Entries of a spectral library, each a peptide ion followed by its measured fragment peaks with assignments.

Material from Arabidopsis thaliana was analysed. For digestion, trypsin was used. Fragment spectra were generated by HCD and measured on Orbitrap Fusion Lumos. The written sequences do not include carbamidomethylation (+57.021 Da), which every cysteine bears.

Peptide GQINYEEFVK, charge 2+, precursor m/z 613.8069
585.362 1.00 / 215.139 0.81 / 186.088 0.53 = b2 / 703.375 0.50 / 802.444 0.48 / 984.575 0.45 / 696.397 0.45 / 915.528 0.41 / 883.527 0.40 / 928.444 0.29 = y7 /
383.194 0.28 / 365.183 0.27 / 375.225 0.27 / 120.081 0.26 = imm. F / 312.193 0.24 / 147.113 0.22 = y1 / 243.135 0.22 / 713.421 0.22 / 197.129 0.20 / 1041.526 0.20 = y8 /
211.145 0.20 / 169.061 0.18 = b2-NH3 / 632.339 0.17 / 199.108 0.17 / 276.157 0.16 / 171.113 0.16 / 425.277 0.16 / 1028.612 0.16 / 695.411 0.16 / 129.102 0.16 = y1-H2O /
326.172 0.15 = y5++ / 183.149 0.15 / 225.124 0.14 / 136.076 0.14 = imm. Y / 814.400 0.14 = y6 / 416.263 0.13 / 308.161 0.13 / 349.152 0.13 / 826.504 0.12 / 258.146 0.11 /
738.404 0.11 / 393.251 0.11 = y3 / 651.336 0.10 = y5 / 400.221 0.10 / 254.151 0.10 / 130.087 0.09 = y1-NH3 / 129.066 0.09 / 439.257 0.09 / 468.283 0.09 / 310.213 0.08 /
272.162 0.08 / 242.151 0.08 / 299.173 0.08 = b3 / 175.119 0.08 / 159.077 0.08 / 294.182 0.08 / 522.292 0.08 = y4 / 324.229 0.07 / 496.278 0.07 / 284.198 0.07 /
143.118 0.07 / 966.528 0.06 / 173.129 0.06 / 141.066 0.06 / 337.189 0.06 / 401.208 0.05 / 397.284 0.05 / 159.113 0.05 / 421.246 0.05 / 406.164 0.05 /
158.093 0.05 = a2 / 204.135 0.05 / 610.359 0.05 / 199.181 0.05 / 201.124 0.05 / 778.413 0.05 / 339.167 0.05 / 531.289 0.04 / 536.202 0.04 / 450.273 0.04 /
592.810 0.04 / 246.182 0.04 = y2 / 178.360 0.04 / 870.891 0.04 / 911.415 0.04 = y7-NH3 / 334.141 0.04 / 227.176 0.04 / 228.135 0.04 / 488.310 0.04 / 624.342 0.04 /
563.338 0.04 / 557.298 0.04 / 339.204 0.04 / 362.173 0.04 / 207.113 0.04 / 244.166 0.04 / 185.165 0.03 / 524.347 0.03 / 277.120 0.03 / 152.035 0.03
Match confidence: 99%